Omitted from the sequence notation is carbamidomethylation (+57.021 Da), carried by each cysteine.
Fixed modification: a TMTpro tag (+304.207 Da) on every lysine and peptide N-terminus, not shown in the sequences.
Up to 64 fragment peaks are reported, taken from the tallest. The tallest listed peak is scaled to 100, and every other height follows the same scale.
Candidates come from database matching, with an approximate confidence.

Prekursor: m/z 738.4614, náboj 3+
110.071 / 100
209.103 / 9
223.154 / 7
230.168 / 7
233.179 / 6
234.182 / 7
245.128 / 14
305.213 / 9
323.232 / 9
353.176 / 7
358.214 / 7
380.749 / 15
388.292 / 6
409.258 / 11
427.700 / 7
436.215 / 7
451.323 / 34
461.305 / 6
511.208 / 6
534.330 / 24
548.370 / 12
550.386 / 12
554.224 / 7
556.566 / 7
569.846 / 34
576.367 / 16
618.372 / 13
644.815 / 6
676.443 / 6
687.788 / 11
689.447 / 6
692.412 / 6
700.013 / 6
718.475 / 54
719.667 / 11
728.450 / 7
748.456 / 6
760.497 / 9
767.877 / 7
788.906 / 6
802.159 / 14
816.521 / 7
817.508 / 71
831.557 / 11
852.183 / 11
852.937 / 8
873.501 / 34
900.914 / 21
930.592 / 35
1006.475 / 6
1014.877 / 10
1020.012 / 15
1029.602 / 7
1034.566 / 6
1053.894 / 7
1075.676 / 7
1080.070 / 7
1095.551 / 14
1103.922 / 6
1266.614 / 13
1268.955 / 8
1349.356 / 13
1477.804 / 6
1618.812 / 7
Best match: SLALAGIHAPFLPAVK
P(correct): 0.99
Other candidates: none
Monoisotopic mass: 2212.3593 Da; Intensity explained: 55%; Cleavages seen: 12 of 15; Protein: BAI1-associated protein 3 (BAIAP3, O94812); Measured neutral mass: 2212.362 Da; Residues whose order the peaks leave open: S1-A3, P13-A14
Fragment ions: 110.071 = imm(H), 817.508 = b6, 718.475 = y4, 930.592 = b7, 451.323 = y1, 569.846 = b9(2+), 534.330 = b8(2+), 576.367 = b3, 245.128 = internal-PF, 618.372 = b10(2+), 550.386 = y2, 548.370 = a3, 831.557 = y5, 305.213 = cleaved tag, 209.103 = internal-HA, 760.497 = b5, 1075.676 = y7, 358.214 = internal-PFL, 748.456 = b12(2+), 689.447 = b4

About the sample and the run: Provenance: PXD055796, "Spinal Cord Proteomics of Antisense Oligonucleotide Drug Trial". The sample material stems from Homo sapiens. Digestion protease: trypsin. Fragment spectra were generated by HCD and measured on Orbitrap Astral.